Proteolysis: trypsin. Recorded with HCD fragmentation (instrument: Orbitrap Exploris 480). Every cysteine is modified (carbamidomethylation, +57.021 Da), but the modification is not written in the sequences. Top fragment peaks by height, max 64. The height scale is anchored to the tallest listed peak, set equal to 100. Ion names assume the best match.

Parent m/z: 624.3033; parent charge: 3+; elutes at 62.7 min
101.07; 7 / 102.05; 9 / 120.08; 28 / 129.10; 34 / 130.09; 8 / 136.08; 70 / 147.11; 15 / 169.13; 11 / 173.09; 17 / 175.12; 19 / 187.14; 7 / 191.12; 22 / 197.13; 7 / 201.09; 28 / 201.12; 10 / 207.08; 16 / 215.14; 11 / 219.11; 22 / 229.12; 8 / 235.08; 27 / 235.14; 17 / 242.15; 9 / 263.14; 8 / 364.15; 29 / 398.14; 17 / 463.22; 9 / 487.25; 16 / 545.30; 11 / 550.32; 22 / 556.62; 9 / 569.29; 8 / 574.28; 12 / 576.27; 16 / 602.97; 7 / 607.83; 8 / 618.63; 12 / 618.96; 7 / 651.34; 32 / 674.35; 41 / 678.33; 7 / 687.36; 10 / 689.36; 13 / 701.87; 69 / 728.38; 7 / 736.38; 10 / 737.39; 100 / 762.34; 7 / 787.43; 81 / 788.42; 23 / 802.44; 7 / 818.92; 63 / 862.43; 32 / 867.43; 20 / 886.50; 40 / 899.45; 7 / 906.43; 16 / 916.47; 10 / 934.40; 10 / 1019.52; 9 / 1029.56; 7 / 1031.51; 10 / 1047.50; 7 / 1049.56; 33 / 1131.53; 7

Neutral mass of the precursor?
1869.888 Da [(m/z − 1.00728) × 3].

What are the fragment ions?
[(737.39, "y13(2+)"), (136.08, "imm. Y"), (701.87, "y12(2+)"), (818.92, "y14(2+)"), (862.43, "y15(2+)"), (651.34, "y11(2+)"), (235.08, "b2"), (550.32, "y9(2+)"), (175.12, "y1"), (398.14, "b3"), (207.08, "a2"), (618.63, "p-NH3(3+)"), (102.05, "imm. E"), (607.83, "y10(2+)"), (728.38, "y13-H2O(2+)"), (602.97, "p-CH4SO(3+)")]

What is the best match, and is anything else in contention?
1. M[Oxidation]SYATSDENIVEAIRR (prob. 0.99)